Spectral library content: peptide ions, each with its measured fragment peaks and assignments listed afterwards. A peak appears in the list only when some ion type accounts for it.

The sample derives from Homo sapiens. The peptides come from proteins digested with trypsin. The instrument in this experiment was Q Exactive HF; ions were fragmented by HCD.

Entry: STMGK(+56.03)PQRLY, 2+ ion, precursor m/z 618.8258
86.097 11 immonium L/I
104.054 18 immonium M
136.076 7 immonium Y
161.093 8 a2+
171.077 3 b2-H2O+
189.088 10 b2+
302.117 7 b3-H2O+
373.192 14 int. MGK(+56.03)
382.220 5 int. PQR
451.267 6 y3+
659.352 4 y5-NH3+
676.380 100 y5+
860.502 7 y6+
917.523 38 y7+
1048.569 15 y8+
How sure: 0.90

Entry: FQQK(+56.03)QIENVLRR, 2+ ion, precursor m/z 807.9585
120.081 49 immonium F
175.119 100 y1+
276.134 45 b2+
371.193 15 int. QIE
404.191 20 b3+
427.277 15 y3-NH3+
588.316 19 b4+
640.393 28 y5-NH3+
657.418 28 y5+
661.887 14 y10-NH3++
670.401 28 y10++
769.437 33 y6-NH3+
786.453 18 y6+
799.449 65 precursor-NH3++
882.523 25 y7-NH3+
1010.583 33 y8-NH3+
1194.703 22 y9-NH3+
1322.758 29 y10-NH3+
1440.795 36 b11+
How sure: 0.90